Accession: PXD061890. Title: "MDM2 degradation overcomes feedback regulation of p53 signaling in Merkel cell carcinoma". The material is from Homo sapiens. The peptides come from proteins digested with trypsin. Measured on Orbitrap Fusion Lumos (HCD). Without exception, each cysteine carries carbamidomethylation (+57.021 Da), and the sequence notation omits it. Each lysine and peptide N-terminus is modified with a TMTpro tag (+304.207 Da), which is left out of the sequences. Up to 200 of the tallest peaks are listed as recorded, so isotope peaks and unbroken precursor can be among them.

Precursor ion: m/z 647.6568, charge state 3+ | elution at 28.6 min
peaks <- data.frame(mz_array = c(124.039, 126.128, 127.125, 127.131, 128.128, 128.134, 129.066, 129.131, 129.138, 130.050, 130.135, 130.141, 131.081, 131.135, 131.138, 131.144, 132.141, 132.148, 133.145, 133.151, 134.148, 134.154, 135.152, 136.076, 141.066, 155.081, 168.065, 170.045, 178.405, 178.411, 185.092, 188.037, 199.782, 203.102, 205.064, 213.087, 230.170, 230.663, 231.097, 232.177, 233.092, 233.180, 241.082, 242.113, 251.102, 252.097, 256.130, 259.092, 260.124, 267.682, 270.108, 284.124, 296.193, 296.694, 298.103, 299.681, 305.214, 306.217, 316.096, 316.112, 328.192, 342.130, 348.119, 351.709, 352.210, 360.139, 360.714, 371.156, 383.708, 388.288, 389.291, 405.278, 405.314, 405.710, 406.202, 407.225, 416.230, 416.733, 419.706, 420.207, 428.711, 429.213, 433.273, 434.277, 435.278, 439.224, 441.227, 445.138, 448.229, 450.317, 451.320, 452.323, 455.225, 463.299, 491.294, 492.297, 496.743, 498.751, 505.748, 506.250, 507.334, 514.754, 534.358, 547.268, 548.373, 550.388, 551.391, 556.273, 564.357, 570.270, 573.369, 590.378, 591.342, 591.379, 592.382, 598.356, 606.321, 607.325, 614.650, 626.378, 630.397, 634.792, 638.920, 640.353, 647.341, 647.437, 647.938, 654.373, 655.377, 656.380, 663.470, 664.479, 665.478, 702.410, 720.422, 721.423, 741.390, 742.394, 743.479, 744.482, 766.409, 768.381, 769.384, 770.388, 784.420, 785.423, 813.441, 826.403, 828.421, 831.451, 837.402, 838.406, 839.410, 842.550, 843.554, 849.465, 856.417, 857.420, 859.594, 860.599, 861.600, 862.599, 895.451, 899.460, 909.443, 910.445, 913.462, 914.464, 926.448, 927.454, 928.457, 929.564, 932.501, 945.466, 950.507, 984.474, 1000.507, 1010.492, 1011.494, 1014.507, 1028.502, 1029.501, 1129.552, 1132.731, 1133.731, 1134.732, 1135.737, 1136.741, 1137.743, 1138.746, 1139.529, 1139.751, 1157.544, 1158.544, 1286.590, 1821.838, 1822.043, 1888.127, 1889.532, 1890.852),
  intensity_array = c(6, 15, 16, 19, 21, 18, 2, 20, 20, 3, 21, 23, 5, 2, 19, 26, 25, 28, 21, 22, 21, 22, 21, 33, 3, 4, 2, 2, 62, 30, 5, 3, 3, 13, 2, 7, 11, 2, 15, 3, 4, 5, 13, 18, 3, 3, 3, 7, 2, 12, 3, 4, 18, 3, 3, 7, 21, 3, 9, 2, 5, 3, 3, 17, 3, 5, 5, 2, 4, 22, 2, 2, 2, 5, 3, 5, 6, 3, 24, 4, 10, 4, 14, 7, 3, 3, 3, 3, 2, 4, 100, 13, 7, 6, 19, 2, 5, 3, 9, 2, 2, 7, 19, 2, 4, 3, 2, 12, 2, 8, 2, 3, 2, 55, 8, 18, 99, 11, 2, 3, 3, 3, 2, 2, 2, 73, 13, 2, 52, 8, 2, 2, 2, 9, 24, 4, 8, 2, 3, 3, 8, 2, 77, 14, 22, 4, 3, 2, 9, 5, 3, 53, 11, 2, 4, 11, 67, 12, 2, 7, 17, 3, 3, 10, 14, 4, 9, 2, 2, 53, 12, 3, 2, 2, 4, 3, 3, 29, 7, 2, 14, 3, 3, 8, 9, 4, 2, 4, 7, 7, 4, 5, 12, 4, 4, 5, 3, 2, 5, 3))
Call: WDYSATEEGM[Oxidation]K 99%
PTMs: oxidation on M10
Share of listed intensity explained: 70%
Cleavages seen: 10 of 10
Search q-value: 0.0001
Protein match: Lariat debranching enzyme (DBR1, Q9UK59)
Location: 315-325
Annotation:
- 451.32: y1
- 598.36: y2
- 299.68: y2^2+
- 655.38: y3
- 328.19: y3^2+
- 784.42: y4
- 913.46: y5
- 1014.51: y6
- 491.29: b1
- 606.32: b2
- 769.38: b3
- 856.42: b4
- 927.45: b5
- 1028.50: b6
- 1157.54: b7
- 1286.59: b8
- 534.36: y2-64
- 267.68: y2-64^2+
- 591.38: y3-64
- 296.19: y3-64^2+
- 720.42: y4-64
- 766.41: y4-18
- 383.71: y4-18^2+
- 849.47: y5-64
- 895.45: y5-18
- 448.23: y5-18^2+
- 950.51: y6-64
- 498.75: y6-18^2+
- 838.41: b4-18
- 909.44: b5-18
- 1010.49: b6-18
- 1139.53: b7-18
- 463.30: a1
- 741.39: a3
- 828.42: a4
- 899.46: a5
- 1000.51: a6
- 1129.55: a7
- 203.10: internal TE-28
- 205.06: internal GM[Oxidation]
- 213.09: internal TE-18
- 231.10: internal TE
- 233.09: internal YS-18
- 241.08: internal EE-18
- 242.11: internal SAT-18
- 251.10: internal YS
- 259.09: internal EE
- 260.12: internal SAT
- 298.10: internal EEG-18
- 316.11: internal EEG
- 342.13: internal TEE-18
- 360.14: internal TEE
- 136.08: imm. Y
- 305.21: tag ion
- 126.13: reporter
- 127.13: reporter
- 127.13: reporter
- 128.13: reporter
- 128.13: reporter
- 129.13: reporter
- 129.14: reporter
- 130.14: reporter
- 130.14: reporter
- 131.14: reporter
- 131.14: reporter
- 131.14: reporter
- 132.14: reporter
- 132.15: reporter
- 133.15: reporter
- 133.15: reporter
- 134.15: reporter
- 134.15: reporter
- 135.15: reporter
- 296.69: y3-64^2+ 13C
- 306.22: tag ion 13C
- 452.32: y1 13C
- 492.30: b1 13C
- 592.38: y3-64 13C
- 607.33: b2 13C
- 656.38: y3 13C
- 721.42: y4-64 13C
- 742.39: a3 13C
- 770.39: b3 13C
- 785.42: y4 13C
- 839.41: b4-18 13C
- 857.42: b4 13C
- 910.45: b5-18 13C
- 914.46: y5 13C
- 928.46: b5 13C
- 1011.49: b6-18 13C
- 1029.50: b6 13C
- 1158.54: b7 13C